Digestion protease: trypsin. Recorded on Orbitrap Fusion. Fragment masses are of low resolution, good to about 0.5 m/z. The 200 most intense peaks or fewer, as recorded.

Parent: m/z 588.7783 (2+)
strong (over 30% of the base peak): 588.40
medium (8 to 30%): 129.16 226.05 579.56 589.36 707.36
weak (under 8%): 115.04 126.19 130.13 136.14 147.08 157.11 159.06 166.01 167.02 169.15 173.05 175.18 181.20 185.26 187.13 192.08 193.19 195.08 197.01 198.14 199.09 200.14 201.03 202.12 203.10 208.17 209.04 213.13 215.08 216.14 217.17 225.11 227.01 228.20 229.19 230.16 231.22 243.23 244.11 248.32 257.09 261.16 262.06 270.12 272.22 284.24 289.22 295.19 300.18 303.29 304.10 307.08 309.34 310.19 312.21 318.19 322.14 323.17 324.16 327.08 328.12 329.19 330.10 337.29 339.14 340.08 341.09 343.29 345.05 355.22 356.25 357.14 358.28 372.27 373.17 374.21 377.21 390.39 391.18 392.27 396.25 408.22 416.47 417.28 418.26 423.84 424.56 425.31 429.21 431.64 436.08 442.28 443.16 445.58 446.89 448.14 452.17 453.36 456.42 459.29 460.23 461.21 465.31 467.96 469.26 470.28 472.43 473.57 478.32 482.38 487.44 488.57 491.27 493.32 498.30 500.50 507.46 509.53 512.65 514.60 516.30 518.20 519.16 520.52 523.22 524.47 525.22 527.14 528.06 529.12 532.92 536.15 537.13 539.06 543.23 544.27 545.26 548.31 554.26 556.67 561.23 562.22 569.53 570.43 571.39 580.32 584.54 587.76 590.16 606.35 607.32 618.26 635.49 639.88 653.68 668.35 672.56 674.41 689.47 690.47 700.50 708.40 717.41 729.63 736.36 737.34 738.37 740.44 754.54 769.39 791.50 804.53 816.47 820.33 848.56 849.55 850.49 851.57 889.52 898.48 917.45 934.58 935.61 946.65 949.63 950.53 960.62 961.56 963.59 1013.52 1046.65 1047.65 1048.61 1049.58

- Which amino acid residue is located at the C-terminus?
  Lysine, symbol K.

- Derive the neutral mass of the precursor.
  Subtract 1.00728 from the m/z and multiply the result by 2: 1175.542 Da.

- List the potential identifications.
  QNNITDTENK, 0.99

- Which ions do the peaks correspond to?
  129.16 y1-H2O; 147.08 y1; 215.08 a2; 225.11 b2-H2O; 226.05 b2-NH3; 261.16 y2; 339.14 b3-H2O; 340.08 b3-NH3; 357.14 b3; 358.28 b3 isotope; 372.27 y3-H2O; 442.28 a4; 452.17 b4-H2O; 470.28 b4; 491.27 y4; 554.26 b5-NH3; 571.39 b5; 579.56 prec-H2O(2+); 606.35 y5; 607.32 y5 isotope; 668.35 b6-H2O; 707.36 y6; 708.40 y6 isotope; 769.39 b7-H2O; 934.58 y8; 935.61 y8 isotope

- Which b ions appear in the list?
  b3, b4 and b5.

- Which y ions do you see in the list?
  y1, y2, y4, y5, y6 and y8.